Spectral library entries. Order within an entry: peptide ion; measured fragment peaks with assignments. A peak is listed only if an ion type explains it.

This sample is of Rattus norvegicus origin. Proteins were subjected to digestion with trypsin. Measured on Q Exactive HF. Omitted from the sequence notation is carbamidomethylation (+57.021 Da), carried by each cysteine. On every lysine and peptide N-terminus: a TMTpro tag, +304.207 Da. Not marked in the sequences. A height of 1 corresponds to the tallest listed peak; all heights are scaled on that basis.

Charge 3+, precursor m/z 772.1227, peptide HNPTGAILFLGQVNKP
110.071 <0.04> (immonium H) | 120.081 <0.45> (immonium F) | 186.087 <0.03> (internal GQ) | 212.103 <0.03> (internal NP) |
233.165 <0.05> (internal LF-CO) | 261.159 <0.04> (internal LF) | 299.171 <0.02> (internal LGQ) | 305.214 <0.12> (intact tag) |
414.278 <0.03> (a1) | 442.273 <0.12> (b1) | 547.352 <0.10> (internal NK) | 548.373 <0.07> (y2) |
556.316 <0.20> (b2) | 646.421 <0.04> (internal VNK) | 662.416 <0.15> (y3) | 726.422 <0.03> (a4) |
736.406 <0.04> (b4-H2O) | 754.416 <0.13> (b4) | 761.485 <0.07> (y4) | 793.428 <0.07> (b5-H2O) |
811.438 <0.26> (b5) | 831.500 <0.10> (y13^2) | 854.480 <0.10> (a6) | 882.475 <1.00> (b6) |
889.544 <0.02> (y5) | 946.564 <0.09> (y6) | 967.564 <0.19> (a7) | 995.559 <0.63> (b7) |
1059.647 <0.02> (y7) | 1080.648 <0.04> (a8) | 1108.643 <0.44> (b8) | 1227.718 <0.03> (a9) |
1255.712 <0.14> (b9) | 1368.796 <0.02> (b10)
Match confidence: 99%

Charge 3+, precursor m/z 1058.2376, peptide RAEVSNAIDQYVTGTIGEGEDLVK
136.076 <0.06> (immonium Y) | 244.093 <0.04> (internal DQ) | 305.214 <0.03> (intact tag) | 451.320 <0.46> (y1) |
550.388 <0.23> (y2) | 661.395 <0.04> (b3) | 663.472 <0.19> (y3) | 760.462 <0.03> (b4) |
778.499 <0.16> (y4) | 907.541 <0.06> (y5) | 961.538 <0.08> (b6) | 964.563 <0.27> (y6) |
1004.581 <0.07> (a7) | 1015.549 <0.03> (b7-NH3) | 1032.576 <0.18> (b7) | 1093.606 <0.08> (y7) |
1105.074 <0.03> (b18^2) | 1117.665 <0.09> (a8) | 1132.617 <0.04> (y8-H2O) | 1145.659 <0.21> (b8) |
1150.627 <0.48> (y8) | 1243.662 <0.03> (b9-NH3) | 1260.686 <0.90> (b9) | 1263.712 <0.12> (y9) |
1360.749 <0.16> (a10) | 1364.763 <0.04> (y10) | 1370.727 <0.04> (b10-H2O) | 1388.745 <1.00> (b10) |
1421.782 <0.11> (y11) | 1504.820 <0.03> (y12-H2O) | 1522.824 <0.19> (y12) | 1523.813 <0.22> (a11) |
1533.788 <0.05> (b11-H2O) | 1551.808 <0.88> (b11) | 1622.884 <0.17> (a12) | 1633.854 <0.03> (b12-NH3) |
1650.876 <0.55> (b12) | 1733.911 <0.11> (b13-H2O) | 1751.922 <0.21> (b13) | 1790.932 <0.08> (b14-H2O) |
1808.945 <0.15> (b14) | 1881.998 <0.09> (a15) | 1891.980 <0.33> (b15-H2O) | 1909.994 <0.19> (b15) |
1995.081 <0.03> (a16) | 2005.064 <0.06> (b16-H2O) | 2023.077 <0.04> (b16) | 2080.099 <0.07> (b17) |
2510.233 <0.08> (b21)
Match confidence: 99%

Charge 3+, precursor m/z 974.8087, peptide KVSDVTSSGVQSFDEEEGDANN
120.081 <0.08> (immonium F) | 186.087 <0.05> (internal AN) | 187.071 <0.04> (internal EG) | 230.077 <0.10> (y2-NH3) |
241.082 <0.05> (internal EE-H2O) | 244.093 <0.03> (internal GDA) | 245.077 <0.06> (internal DE) | 247.104 <0.13> (y2) |
259.092 <0.06> (internal EE) | 284.088 <0.08> (internal EGD-H2O) | 301.114 <0.06> (y3-NH3) | 302.098 <0.04> (internal EGD) |
305.214 <0.04> (intact tag) | 318.141 <0.04> (y3) | 374.119 <0.05> (internal DEE) | 473.162 <0.04> (y5-NH3) |
836.586 <0.04> (b2) | 923.617 <0.03> (b3) | 1038.644 <0.42> (b4) | 1137.712 <0.26> (b5) |
1220.751 <0.04> (b6-H2O) | 1238.760 <0.36> (b6) | 1307.781 <0.09> (b7-H2O) | 1325.791 <0.19> (b7) |
1384.827 <0.05> (a8) | 1394.812 <0.14> (b8-H2O) | 1412.823 <0.24> (b8) | 1451.835 <0.28> (b9-H2O) |
1469.845 <1.00> (b9) | 1540.919 <0.24> (a10) | 1550.906 <0.05> (b10-H2O) | 1568.913 <0.94> (b10) |
1668.976 <0.09> (a11) | 1678.955 <0.04> (b11-H2O) | 1696.972 <0.69> (b11) | 1765.990 <0.28> (b12-H2O) |
1784.006 <0.27> (b12) | 1913.064 <0.09> (b13-H2O) | 2028.083 <0.07> (b14-H2O) | 2046.101 <0.28> (b14) |
2157.113 <0.04> (b15-H2O) | 2175.142 <0.12> (b15) | 2304.188 <0.09> (b16) | 2433.225 <0.04> (b17) |
2605.279 <0.04> (b19)
Match confidence: 99%

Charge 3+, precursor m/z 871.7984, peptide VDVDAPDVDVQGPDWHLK
110.071 <0.19> (immonium H) | 155.081 <0.04> (internal GP) | 159.092 <0.07> (immonium W) | 213.087 <0.19> (internal PD) |
270.108 <0.06> (internal GPD) | 305.214 <0.10> (intact tag) | 312.157 <0.05> (internal PDV) | 324.146 <0.06> (internal WH) |
376.288 <0.05> (a1) | 398.167 <0.04> (internal QGPD) | 404.283 <0.16> (b1) | 427.182 <0.32> (internal PDVD) |
451.320 <0.56> (y1) | 519.310 <0.24> (b2) | 564.404 <0.49> (y2) | 618.378 <0.14> (b3) |
701.463 <0.54> (y3) | 733.405 <0.67> (b4) | 776.447 <0.05> (a5) | 804.442 <1.00> (b5) |
887.542 <0.21> (y4) | 1016.521 <0.32> (b7) | 1099.623 <0.29> (y6) | 1115.588 <0.15> (b8) |
1230.620 <0.48> (b9) | 1267.679 <0.34> (y8-NH3) | 1329.688 <0.17> (b10) | 1498.789 <0.04> (y10) |
1499.803 <0.06> (y10+i)
Match confidence: 99%

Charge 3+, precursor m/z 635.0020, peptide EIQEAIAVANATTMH
110.071 <0.23> (immonium H) | 143.118 <0.07> (internal AV-CO) | 156.077 <0.31> (y1) | 157.133 <0.05> (internal AI-CO) |
171.113 <0.05> (internal AV) | 185.128 <0.04> (internal AI) | 186.087 <0.04> (internal AN) | 242.150 <0.03> (internal IQ) |
258.108 <0.08> (internal QE) | 287.117 <0.12> (y2) | 305.214 <0.09> (intact tag) | 388.165 <0.10> (y3) |
434.257 <0.31> (b1) | 489.213 <0.09> (y4) | 519.345 <0.03> (a2) | 547.341 <0.49> (b2) |
560.250 <0.06> (y5) | 647.405 <0.03> (a3) | 674.293 <0.12> (y6) | 675.399 <0.67> (b3) |
745.330 <0.22> (y7) | 776.445 <0.04> (a4) | 787.414 <0.03> (b4-NH3) | 804.442 <0.86> (b4) |
844.398 <0.13> (y8) | 847.485 <0.06> (a5) | 875.479 <1.00> (b5) | 915.434 <0.18> (y9) |
988.563 <0.07> (b6) | 1028.519 <0.04> (y10) | 1059.601 <0.10> (b7)
Match confidence: 99%